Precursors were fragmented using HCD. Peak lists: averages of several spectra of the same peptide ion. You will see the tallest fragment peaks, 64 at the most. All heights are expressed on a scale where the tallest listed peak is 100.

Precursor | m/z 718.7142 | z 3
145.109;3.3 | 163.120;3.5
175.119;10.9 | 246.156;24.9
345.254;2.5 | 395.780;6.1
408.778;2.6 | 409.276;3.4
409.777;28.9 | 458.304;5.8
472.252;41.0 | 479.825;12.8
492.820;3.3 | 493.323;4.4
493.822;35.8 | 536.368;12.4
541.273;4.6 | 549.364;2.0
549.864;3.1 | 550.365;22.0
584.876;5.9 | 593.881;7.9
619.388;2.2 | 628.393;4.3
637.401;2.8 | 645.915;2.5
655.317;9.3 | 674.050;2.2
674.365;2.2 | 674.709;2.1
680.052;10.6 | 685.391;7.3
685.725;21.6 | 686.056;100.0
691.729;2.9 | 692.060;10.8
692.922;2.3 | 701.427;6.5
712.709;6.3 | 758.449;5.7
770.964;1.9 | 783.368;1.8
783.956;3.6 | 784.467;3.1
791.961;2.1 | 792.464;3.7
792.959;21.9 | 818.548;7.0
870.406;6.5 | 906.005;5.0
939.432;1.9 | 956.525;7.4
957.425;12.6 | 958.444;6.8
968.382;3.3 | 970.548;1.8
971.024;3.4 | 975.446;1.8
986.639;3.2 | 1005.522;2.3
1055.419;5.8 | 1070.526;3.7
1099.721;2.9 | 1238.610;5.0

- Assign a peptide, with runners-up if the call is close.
  [+144.1021]-K[+144.1021]K[+144.1021]EPAISSQNS[+79.9663]PEAR - 99%

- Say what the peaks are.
  whole tag 145.109, y1 175.119, y2 246.156, b2²⁺ 345.254, b3²⁺ 409.777, b4²⁺ 458.304, y4 472.252, b5²⁺ 493.822, y5-H3PO4 541.273, b6²⁺ 550.365, b7-H2O²⁺ 584.876, b7²⁺ 593.881, b8-H2O²⁺ 628.393, b8²⁺ 637.401, y6-H3PO4 655.317, prec-H3PO4³⁺ 686.056, b9²⁺ 701.427, prec-H2O³⁺ 712.709, b10²⁺ 758.449, b11-H3PO4²⁺ 792.959, b3 818.548, y8-H3PO4 870.406, b13-H3PO4²⁺ 906.005, y8 968.382, b5 986.639, y9 1055.419, y10-H3PO4 1070.526, b6 1099.721, y12-H3PO4 1238.610

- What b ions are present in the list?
  b2, b3, b4, b5, b6, b7, b8, b9 and b10.

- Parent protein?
  Transcription elongation factor A protein 1 (Tcea1, P10711), residues 90 to 104.

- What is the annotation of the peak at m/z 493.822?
  The m/z 493.822 peak is b5²⁺, meaning the first 5 residues (KKEPA), charge 2+.

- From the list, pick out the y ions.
  y1, y2, y4, y8 and y9.